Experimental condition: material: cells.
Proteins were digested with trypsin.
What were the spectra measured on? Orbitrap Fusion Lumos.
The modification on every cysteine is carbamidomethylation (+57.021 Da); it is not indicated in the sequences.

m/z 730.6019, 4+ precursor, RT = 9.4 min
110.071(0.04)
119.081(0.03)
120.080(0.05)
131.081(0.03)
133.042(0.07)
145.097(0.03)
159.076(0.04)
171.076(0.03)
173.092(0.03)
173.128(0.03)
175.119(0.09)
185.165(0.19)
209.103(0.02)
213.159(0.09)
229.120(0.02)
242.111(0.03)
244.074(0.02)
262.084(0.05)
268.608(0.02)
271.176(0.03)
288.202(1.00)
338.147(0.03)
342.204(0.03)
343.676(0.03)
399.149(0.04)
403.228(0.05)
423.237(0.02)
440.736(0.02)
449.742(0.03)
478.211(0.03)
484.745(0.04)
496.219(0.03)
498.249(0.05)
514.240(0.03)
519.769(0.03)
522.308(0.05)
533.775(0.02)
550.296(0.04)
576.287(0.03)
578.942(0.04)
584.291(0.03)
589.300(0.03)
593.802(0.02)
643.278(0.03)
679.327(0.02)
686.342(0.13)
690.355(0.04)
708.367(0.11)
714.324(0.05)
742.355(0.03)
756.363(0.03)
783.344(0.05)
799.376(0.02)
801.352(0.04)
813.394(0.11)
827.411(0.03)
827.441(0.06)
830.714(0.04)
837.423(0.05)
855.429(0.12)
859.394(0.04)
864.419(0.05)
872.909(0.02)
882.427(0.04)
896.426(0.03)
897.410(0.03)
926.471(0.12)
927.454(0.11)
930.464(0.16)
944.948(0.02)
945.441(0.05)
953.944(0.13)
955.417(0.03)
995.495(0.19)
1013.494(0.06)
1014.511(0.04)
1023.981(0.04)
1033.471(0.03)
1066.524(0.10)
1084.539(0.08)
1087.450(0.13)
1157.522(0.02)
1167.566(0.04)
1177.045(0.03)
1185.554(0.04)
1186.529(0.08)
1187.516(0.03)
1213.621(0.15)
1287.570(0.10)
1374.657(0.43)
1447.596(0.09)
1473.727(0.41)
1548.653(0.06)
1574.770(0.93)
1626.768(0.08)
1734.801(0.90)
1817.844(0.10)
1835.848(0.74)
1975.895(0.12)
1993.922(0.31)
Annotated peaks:
175.119  y(1) +R
288.202  y(2) +I
403.228  y(3) +D
589.300  y(5) +GE
686.342  y(6) +P
343.676  y(6)++
930.464  y(8) +PF
1374.657  y(11) +CQR
1473.727  y(12) +V
1574.770  y(13) +T
1734.801  y(14) +C
578.942  y(14)+++
1835.848  y(15) +T
953.944  y(16)++ +A
1993.922  y(17) +S
1185.554  y(21)++
213.159  b(2) +LV
342.204  b(3) +E
550.296  b(5) +AH
708.367  b(7) +GT
855.429  b(8) +F
926.471  b(9) +A
1013.494  b(10) +S
1084.539  b(11) +A
271.176  y(2)-NH3
859.394  y(14)-NH3++
1817.844  y(15)-H2O
944.948  y(16)-H2O++
945.441  y(16)-NH3++
1975.895  y(17)-H2O
1023.981  y(18)-H2O++
1177.045  y(21)-NH3++
690.355  b(7)-H2O
837.423  b(8)-H2O
995.495  b(10)-H2O
498.249  b(10)-H2O++
1066.524  b(11)-H2O
533.775  b(11)-H2O++
1167.566  b(12)-H2O
584.291  b(12)-H2O++
185.165  a(2)
827.441  a(8)
131.081  internal GT-CO
145.097  internal AT-CO
159.076  internal GT
173.092  internal AT
209.103  internal AH
229.120  internal VE
244.074  internal TC-H2O
262.084  internal TC
338.147  internal EAH
399.149  internal PGED
110.071  imm. H
120.080  imm. F
133.042  imm. C(cam)
Candidates:
1) LVEAHGTFASATCTVCQRPFPGEDIR: 0.99
Modified residues: only the fixed ones; Chemical formula: C125H195N37O40S2; Theoretical neutral mass: 2918.3803 Da; Error: -0.6 ppm; Share of listed intensity explained: 79%; Bonds covered: 18 of 25